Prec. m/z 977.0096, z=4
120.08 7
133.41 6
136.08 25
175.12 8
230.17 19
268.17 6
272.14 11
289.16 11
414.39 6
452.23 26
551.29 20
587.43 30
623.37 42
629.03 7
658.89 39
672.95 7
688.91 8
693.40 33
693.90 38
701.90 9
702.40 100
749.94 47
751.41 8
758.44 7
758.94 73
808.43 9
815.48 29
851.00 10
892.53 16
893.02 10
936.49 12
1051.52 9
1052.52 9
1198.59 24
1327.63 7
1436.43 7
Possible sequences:
1. [TMT6plex]-K[TMT6plex]PPTFTDASIIATELLNSGYEFDQGSIVYNR (confidence 99%)
Mods: a TMT 6/10/11-plex tag on the N-terminus and a TMT 6/10/11-plex tag on K1
Elemental formula: C171[13C]8H276N40[15N]2O55
Calculated monoisotopic mass: 3904.0300 Da
Precursor mass error: -5.3 ppm
Bond coverage: 17 of 30
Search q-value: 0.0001
Organism: Danio rerio
Assignments:
ion	m/z
Imm-F	120.08
Imm-Y	136.08
y1+	175.12
cleaved tag	230.17
y2-NH3+	272.14
y2+	289.16
y3+	452.23
y4+	551.29
b1+	587.43
b7++	623.37
b8++	658.89
b9-H2O++	693.40
b9-H2O++ M+1	693.90
b9++	702.40
b10-H2O++	749.94
y6+	751.41
b10++	758.94
y7+	808.43
b11++	815.48
b12++	851.00
b13-H2O++	892.53
b13-NH3++	893.02
y8+	936.49
y9+	1051.52
y9+ M+1	1052.52
y10+	1198.59
y11+	1327.63

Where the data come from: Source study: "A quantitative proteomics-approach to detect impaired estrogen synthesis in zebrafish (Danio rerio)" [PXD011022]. The material is from Danio rerio. Recorded for this sample: material: liver; time: 21 days exposure. Protease: trypsin. Instrument | Q Exactive.